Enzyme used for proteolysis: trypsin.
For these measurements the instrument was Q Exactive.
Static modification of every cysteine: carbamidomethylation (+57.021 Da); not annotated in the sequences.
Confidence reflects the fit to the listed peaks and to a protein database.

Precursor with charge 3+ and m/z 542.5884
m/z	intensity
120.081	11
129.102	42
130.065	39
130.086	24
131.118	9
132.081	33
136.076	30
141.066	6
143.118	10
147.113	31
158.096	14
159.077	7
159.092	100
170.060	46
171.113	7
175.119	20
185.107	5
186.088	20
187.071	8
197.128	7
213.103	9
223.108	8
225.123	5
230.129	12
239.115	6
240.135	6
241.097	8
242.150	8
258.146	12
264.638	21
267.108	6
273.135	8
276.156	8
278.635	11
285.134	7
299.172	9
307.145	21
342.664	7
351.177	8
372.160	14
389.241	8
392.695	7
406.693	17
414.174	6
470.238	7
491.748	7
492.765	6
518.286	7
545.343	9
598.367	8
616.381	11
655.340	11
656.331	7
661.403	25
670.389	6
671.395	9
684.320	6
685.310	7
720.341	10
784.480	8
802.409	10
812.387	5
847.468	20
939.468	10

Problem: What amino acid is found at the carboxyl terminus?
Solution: Residue: lysine (K).

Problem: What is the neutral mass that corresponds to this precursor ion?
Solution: M = (m/z − 1.00728) × 3 = 1624.743 Da.

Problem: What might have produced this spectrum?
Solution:
1. WANWEHFHELEK 0.99

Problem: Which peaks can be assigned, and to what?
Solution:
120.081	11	imm. F
129.102	42	y(1)-H2O
130.065	39	none
130.086	24	y(1)-NH3
131.118	9	none
132.081	33	none
136.076	30	none
141.066	6	none
143.118	10	none
147.113	31	y(1)
158.096	14	none
159.077	7	none
159.092	100	imm. W
170.060	46	none
171.113	7	none
175.119	20	none
185.107	5	none
186.088	20	none
187.071	8	none
197.128	7	none
213.103	9	none
223.108	8	none
225.123	5	none
230.129	12	a(2)
239.115	6	none
240.135	6	none
241.097	8	none
242.150	8	none
258.146	12	y(2)-H2O
264.638	21	none
267.108	6	none
273.135	8	none
276.156	8	y(2)
278.635	11	none
285.134	7	none
299.172	9	none
307.145	21	none
342.664	7	none
351.177	8	none
372.160	14	none
389.241	8	y(3)
392.695	7	none
406.693	17	none
414.174	6	int EHF
470.238	7	y(7)++
491.748	7	none
492.765	6	none
518.286	7	y(4)
545.343	9	none
598.367	8	none
616.381	11	none
655.340	11	y(5)
656.331	7	none
661.403	25	none
670.389	6	none
671.395	9	none
684.320	6	none
685.310	7	none
720.341	10	y(11)++
784.480	8	none
802.409	10	y(6)
812.387	5	none
847.468	20	none
939.468	10	y(7)

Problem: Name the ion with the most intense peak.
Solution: The peak at m/z 159.092 is the ion imm. W, which here means the immonium ion of tryptophan.

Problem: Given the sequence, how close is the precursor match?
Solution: Expected m/z 542.5880; deviation +0.7 ppm.